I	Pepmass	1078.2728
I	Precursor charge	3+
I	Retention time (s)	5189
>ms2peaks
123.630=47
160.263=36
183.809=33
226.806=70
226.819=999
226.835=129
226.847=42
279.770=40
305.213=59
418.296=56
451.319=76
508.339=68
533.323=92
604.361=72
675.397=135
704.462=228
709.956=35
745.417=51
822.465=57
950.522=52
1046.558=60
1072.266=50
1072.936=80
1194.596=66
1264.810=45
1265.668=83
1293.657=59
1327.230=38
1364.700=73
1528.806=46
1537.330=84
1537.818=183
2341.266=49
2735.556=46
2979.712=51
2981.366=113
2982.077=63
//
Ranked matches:
1. (+304.21)-IDAAFQDEVAASEGFLK(+304.21)QPVGK(+304.21) (confident, 99%)
PTMs: a TMTpro tag on the N-terminus, a TMTpro tag on K17 and a TMTpro tag on K22
Formula: C128[13C]21H237N29[15N]6O43
Calculated mass: 3231.7961 Da
Intensity explained: 36%
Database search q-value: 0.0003
Order not shown by the fragments: D7-E8, A11-L16, K17-Q18, P19-V20
Peak identities:
704.462	y4
675.397	b4
533.323	b2
1265.668	a9
451.319	y1
1364.700	b10
604.361	b3
508.339	y2
1194.596	b8
1293.657	b9
305.213	cleaved tag
822.465	b5
418.296	b1
950.522	b6
1072.266	prec-H2O+++
1264.810	y6

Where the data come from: Proteins were proteolysed with trypsin. MS/MS acquired on Orbitrap Fusion Lumos.